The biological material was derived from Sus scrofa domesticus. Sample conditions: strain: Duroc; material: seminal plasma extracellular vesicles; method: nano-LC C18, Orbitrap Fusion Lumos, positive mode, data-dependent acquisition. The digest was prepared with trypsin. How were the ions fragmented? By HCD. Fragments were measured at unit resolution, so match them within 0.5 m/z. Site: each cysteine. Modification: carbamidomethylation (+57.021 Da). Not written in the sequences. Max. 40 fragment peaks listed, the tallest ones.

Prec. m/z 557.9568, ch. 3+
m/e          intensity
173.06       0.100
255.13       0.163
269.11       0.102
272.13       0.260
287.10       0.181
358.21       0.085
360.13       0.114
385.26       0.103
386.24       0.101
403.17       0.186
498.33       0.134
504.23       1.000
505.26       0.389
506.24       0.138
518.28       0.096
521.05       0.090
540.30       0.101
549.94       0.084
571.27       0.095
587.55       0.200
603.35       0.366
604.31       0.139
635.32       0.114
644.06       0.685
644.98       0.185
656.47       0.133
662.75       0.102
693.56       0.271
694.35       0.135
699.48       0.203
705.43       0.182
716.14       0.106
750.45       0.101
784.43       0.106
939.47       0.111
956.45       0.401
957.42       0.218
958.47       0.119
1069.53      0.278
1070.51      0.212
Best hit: N[Deamidated]GNVLREGDLVTMPR
ID confidence: probable
Modified residues: deamidation on N1
Formula: C69H118N22O24S
Precursor error: +4.5 ppm
Intensity explained: 73%
Order not fixed by the main ion series: N1-G2, R6-E7, G8-D9, P14-R15
Explained peaks: 504.23 [y4], 644.06 [y11²⁺], 956.45 [b9], 505.26 [y4+i], 603.35 [y5], 1069.53 [b10], 693.56 [y12²⁺], 272.13 [y2], 957.42 [b9+i], 1070.51 [b10+i], 699.48 [y6-NH3], 587.55 [y10²⁺], 403.17 [y3], 287.10 [b3], 255.13 [y2-NH3], 604.31 [y5+i], 939.47 [b9-NH3], 784.43 [b7], 269.11 [b3-H2O], 750.45 [y13²⁺], 173.06 [b2], 358.21 [a4]